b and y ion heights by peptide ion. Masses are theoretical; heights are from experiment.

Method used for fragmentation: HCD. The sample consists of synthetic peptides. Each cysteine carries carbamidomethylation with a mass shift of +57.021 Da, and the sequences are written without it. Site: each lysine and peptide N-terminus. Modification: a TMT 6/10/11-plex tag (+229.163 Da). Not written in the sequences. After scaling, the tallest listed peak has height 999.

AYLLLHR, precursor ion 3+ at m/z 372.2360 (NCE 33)
156.593	90	y2^2+
175.119	430	y1
213.135	70	y3^2+
269.677	30	y4^2+
301.207	460	b1
312.178	450	y2
425.262	669	y3
464.271	999	b2
538.346	240	y4
577.355	500	b3
651.430	10	y5
690.439	80	b4

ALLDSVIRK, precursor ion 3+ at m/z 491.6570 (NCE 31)
301.207	30	b1
323.234	10	y3^2+
376.276	70	y1
414.291	30	b2
416.284	999	y5^2+
527.375	10	b3
549.348	20	b8^2+
586.882	20	y8^2+
642.402	170	b4
729.434	30	b5
828.503	20	b6

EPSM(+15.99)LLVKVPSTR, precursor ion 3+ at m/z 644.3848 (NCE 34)
175.119	350	y1
276.167	40	y2
359.213	999	b1
363.199	20	y3
458.793	90	y6^2+
460.251	380	y4
508.327	110	y7^2+
543.298	60	b3
559.320	170	y5
564.869	170	y8^2+
621.411	110	y9^2+
686.917	270	b8^2+
690.333	130	b4
736.452	230	b9^2+
786.971	410	y12^2+
803.417	110	b5
828.494	40	b11^2+
879.018	60	b12^2+
916.578	110	y6
1015.646	110	y7

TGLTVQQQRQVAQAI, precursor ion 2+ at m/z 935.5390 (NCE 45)
132.102	100	y1
203.139	40	y2
331.218	430	b1
388.239	699	b2
501.323	659	b3
602.371	999	b4
621.362	170	b9^2+
685.391	80	b10^2+
701.440	599	b5
785.463	110	y7
829.498	440	b6
913.521	60	y8
957.557	160	b7
1041.580	80	y9
1085.615	100	b8
1169.639	50	y10
1268.707	60	y11
1369.755	50	y12